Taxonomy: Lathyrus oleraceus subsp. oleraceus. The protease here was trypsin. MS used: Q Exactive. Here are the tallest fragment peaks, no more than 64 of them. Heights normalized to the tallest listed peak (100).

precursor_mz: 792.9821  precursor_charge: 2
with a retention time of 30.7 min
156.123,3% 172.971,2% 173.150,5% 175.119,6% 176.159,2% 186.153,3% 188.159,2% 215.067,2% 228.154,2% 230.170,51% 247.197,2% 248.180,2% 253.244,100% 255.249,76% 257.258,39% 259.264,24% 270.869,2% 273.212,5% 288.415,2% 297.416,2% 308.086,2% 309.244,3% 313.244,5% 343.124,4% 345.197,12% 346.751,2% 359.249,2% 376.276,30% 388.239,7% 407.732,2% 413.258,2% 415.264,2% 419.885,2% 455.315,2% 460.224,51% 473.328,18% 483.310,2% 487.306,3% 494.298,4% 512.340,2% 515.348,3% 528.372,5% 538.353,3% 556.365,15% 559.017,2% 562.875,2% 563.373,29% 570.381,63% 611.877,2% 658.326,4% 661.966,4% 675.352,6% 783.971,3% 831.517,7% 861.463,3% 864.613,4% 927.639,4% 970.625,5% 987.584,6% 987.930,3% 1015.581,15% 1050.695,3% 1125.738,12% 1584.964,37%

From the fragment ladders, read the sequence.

The neutral mass of the precursor (m/z 792.9821, 2+) is 1583.950 Da.

y ions read from the C-terminal end; the starting point is water plus a proton (19.018):
y1 376.276: +357.258 = K(+229.16)
y2 473.328: +97.052 = P
y3 570.381: +97.053 = P
y4 927.639: +357.258 = K(+229.16)
y6 1125.738: +198.099 = a gap that could be P + T
Subtracting the last y ion from MH+: 459.22 = a mass that would fit D + D, after taking off the terminal +229.16

The b series is read from the N-terminus and starts from a proton (1.007):
b1 345.197: +344.190 = D with the terminal +229.16
b2 460.224: +115.027 = D
b4 658.326: +198.102 = a gap that could be P + T
b5 1015.581: +357.255 = K(+229.16)
From the last b ion up to MH+ less water: 551.37 = residues not identified by this step

Together the steps give [TMT6plex]-DD(198.102 Da)K[TMT6plex]PPK[TMT6plex], with each open stretch written as its mass.

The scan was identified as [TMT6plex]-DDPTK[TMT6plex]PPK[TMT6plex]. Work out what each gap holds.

PT accounts for the 198.102 gap (calc. 198.100).
Its calculated mass is 1583.949 Da, and the precursor gives 1583.950.

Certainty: 99%
Ions assigned: 230.170 (tag ion); 345.197 (b1+); 359.249 (y1-NH3+); 376.276 (y1+); 455.315 (y2-H2O+); 460.224 (b2+); 473.328 (y2+); 538.353 (int(PTK[TMT6plex]-H2O)); 556.365 (int(PTK[TMT6plex])); 563.373 (y6++); 570.381 (y3+); 611.877 (y7-H2O++); 658.326 (b4+); 783.971 (prec-H2O++); 927.639 (y4+); 987.584 (a5+); 1015.581 (b5+); 1125.738 (y6+); 1584.964 (prec+)